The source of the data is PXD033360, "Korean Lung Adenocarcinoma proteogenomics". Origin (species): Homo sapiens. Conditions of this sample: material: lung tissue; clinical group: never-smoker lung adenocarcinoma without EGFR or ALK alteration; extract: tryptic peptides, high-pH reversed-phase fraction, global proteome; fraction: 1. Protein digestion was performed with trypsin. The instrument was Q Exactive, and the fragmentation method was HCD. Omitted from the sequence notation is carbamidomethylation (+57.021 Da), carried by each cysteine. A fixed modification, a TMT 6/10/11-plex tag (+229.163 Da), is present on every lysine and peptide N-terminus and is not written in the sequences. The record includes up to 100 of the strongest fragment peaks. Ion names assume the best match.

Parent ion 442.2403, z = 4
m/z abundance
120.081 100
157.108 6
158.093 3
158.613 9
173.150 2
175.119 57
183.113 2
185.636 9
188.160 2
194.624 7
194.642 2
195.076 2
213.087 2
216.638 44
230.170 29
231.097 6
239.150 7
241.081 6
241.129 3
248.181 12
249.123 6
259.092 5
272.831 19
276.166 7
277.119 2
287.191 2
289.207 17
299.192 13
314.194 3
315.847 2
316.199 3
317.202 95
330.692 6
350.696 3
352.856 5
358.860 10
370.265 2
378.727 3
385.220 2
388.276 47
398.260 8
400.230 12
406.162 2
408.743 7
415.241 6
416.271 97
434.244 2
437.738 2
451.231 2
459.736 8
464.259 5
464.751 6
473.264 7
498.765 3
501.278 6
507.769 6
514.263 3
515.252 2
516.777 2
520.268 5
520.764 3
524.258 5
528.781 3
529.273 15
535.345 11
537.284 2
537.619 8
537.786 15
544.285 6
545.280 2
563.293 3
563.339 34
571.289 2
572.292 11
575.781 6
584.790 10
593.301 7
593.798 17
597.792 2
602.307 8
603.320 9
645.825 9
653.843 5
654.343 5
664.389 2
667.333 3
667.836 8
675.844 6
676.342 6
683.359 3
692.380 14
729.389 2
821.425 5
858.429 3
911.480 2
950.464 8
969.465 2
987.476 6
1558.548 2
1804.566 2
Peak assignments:
- immonium F, 120.08
- b2, 416.27
- b1, 317.20
- y1, 175.12
- a2, 388.28
- y3^2+, 216.64
- b3, 563.34
- whole tag, 230.17
- y6^3+, 272.83
- y9-NH3^2+, 593.80
- a1, 289.21
- y8^2+, 537.79
- y8-NH3^2+, 529.27
- b4, 692.38
- y6-NH3^2+, 400.23
- a3, 535.35
- y8^3+, 358.86
- b8^2+, 603.32
- b2-H2O, 398.26
- b6, 950.46
- y9^2+, 602.31
- b9^2+, 667.84
- y6^2+, 408.74
- y7^2+, 473.26
- y9-H2O^2+, 593.30
- y7-NH3^2+, 464.75
- y10^2+ isotope, 676.34
- int. EE-H2O, 241.08
- y1-H2O, 157.11
- int. FE-CO, 249.12
- y10^2+, 675.84
- y4-NH3, 544.29
- int. ET, 231.10
- y3-NH3, 415.24
- y7-H2O^2+, 464.26
- b5, 821.43
- int. EE, 259.09
- y2-NH3, 314.19
- y1-NH3, 158.09
- y8-H2O^2+, 528.78
- y5-NH3^2+, 350.70
- int. EEVR, 514.26
- y10-NH3^2+, 667.33
- y7^3+, 315.85
- a4, 664.39
- parent-H2O^4+, 437.74
- int. ET-H2O, 213.09
- int. FEE, 406.16
- int. FE, 277.12
- int. EVR, 385.22
ID: SVFEEEVRETRR
Chance of being right: 0.98
Modified residues: only the fixed ones; Formula: C72[13C]4H125N22[15N]O25; Monoisotopic mass: 1764.9322 Da; Matched intensity: 77%; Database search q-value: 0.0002; Taxon: Homo sapiens; Order not fixed by the main ion series: V7-R8, T10-R11